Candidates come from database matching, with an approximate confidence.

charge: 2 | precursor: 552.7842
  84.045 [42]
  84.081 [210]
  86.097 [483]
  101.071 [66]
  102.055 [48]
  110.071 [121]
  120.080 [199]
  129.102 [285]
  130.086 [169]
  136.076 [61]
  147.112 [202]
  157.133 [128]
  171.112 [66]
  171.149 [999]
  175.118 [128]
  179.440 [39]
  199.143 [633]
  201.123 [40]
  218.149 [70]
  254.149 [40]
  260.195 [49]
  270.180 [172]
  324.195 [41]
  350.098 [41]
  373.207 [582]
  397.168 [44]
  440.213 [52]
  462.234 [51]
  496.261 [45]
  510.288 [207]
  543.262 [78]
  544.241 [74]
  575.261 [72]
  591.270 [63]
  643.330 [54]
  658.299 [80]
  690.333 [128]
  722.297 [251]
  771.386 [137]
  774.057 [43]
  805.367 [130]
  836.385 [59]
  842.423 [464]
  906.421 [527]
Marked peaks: {"171.149": "a2", "199.143": "b2", "373.207": "y3", "906.421": "y8", "86.097": "Imm-L/I", "842.423": "y8-CH4SO", "129.102": "y1-H2O", "722.297": "y6", "84.081": "Imm-K-NH3", "147.112": "y1", "270.180": "b3", "130.086": "y1-NH3", "771.386": "y7-CH4SO", "658.299": "y6-CH4SO", "575.261": "y5", "171.112": "int(VA)", "102.055": "Imm-E", "84.045": "Imm-E-H2O", "350.098": "int(M(+15.99)SD)"}
Candidate: VVALM(+15.99)SDPEK
Est. probability: 0.99
Mods: oxidation on M5
Chemical formula: C47H81N11O17S
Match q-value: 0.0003
Source protein: Mannosyl-oligosaccharide glucosidase (CWH41, P53008)

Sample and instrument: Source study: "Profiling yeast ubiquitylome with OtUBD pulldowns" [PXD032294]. The sample material stems from Saccharomyces cerevisiae. Yeast grown in YPD to mid-log phase and lysed by cryogrinding with NEM. Lysate was native or urea-denatured, then pulled down with OtUBD or control resin and eluted with glycine pH 2.5. Proteins were MMTS-alkylated, trypsin-digested and analysed by LC-MS/MS on a Q Exactive. Sample conditions: material: whole cell lysate, affinity pulldown eluate; medium: YPD; time: mid-exponential phase. Proteolytic enzyme: trypsin. Spectrometer: Q Exactive.